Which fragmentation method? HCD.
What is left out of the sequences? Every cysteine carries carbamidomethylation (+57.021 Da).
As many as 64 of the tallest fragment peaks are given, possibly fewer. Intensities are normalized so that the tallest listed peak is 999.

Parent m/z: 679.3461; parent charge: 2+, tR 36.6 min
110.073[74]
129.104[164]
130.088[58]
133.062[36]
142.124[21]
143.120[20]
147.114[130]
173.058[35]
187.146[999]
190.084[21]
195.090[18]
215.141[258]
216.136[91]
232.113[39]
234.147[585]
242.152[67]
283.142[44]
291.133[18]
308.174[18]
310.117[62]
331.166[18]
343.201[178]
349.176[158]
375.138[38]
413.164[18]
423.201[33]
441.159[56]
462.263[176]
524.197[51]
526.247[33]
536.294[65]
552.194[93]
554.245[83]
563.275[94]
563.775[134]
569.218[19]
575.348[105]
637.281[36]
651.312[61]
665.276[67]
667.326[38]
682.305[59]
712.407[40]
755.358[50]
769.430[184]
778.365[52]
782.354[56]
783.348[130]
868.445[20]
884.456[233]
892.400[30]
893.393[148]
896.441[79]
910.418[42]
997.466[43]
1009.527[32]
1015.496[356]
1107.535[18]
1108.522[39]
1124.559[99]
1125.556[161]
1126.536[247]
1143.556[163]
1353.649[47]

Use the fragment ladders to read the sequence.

Given a precursor m/z of 679.3461 and a charge of 2+, the neutral mass equals 1356.678 Da.

Stepping through the y ions from the C-terminus, beginning from water plus a proton (19.018):
y1 147.114: +128.096 = K
y2 234.147: +87.033 = S
y3 349.176: +115.029 = D
y4 462.263: +113.087 = L/I
y5 575.348: +113.085 = L/I
y6 712.407: +137.059 = H
y7 769.430: +57.023 = G
y8 884.456: +115.026 = D
y9 1015.496: +131.040 = M
y10 1143.556: +128.060 = Q
MH+ exceeds the last y ion by 214.13, corresponding to a gap that may be L/I + T (this step gives no order)

Reading from the N-terminal end, the b series starts at a proton (1.007):
b2 215.141: +214.134 = a gap that may be L/I + T (this step gives no order)
b3 343.201: +128.060 = Q
b 783.348: +440.147 = residues not identified by this step
b 896.441: +113.093 = L/I
b 1009.527: +113.086 = L/I
b 1124.559: +115.032 = D
The whole peptide (MH+ - H2O) lies 215.12 above the last b ion, matching a gap that may be K + S (this step gives no order)

The steps fix {214.134}QMDGHLLDSK, where a mass stands for residues that they leave open. I and L are not distinguished.

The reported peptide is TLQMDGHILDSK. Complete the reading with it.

214.134: TL, 214.132 by calculation
The whole peptide comes to 1356.671 Da, against 1356.678 measured.

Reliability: secure, 99%
Fragment matches: Imm-H 110.073, y1-H2O 129.104, y1-NH3 130.088, y1 147.114, internal DG 173.058, a2 187.146, internal GH 195.090, b2 215.141, y2-H2O 216.136, y2 234.147, internal LQ 242.152, internal GHI 308.174, internal DGH 310.117, y3-H2O 331.166, b3 343.201, y3 349.176, internal QMD 375.138, internal DGHI 423.201, internal MDGH 441.159, y4 462.263, y10-H2O++ 563.275, y10-NH3++ 563.775, y5 575.348, y6 712.407, a7 755.358, y7 769.430, b7 783.348, a8 868.445, y8 884.456, b8 896.441, b9 1009.527, y9 1015.496, b10-NH3 1107.535, b10 1124.559, y10-H2O 1125.556, y10-NH3 1126.536, y10 1143.556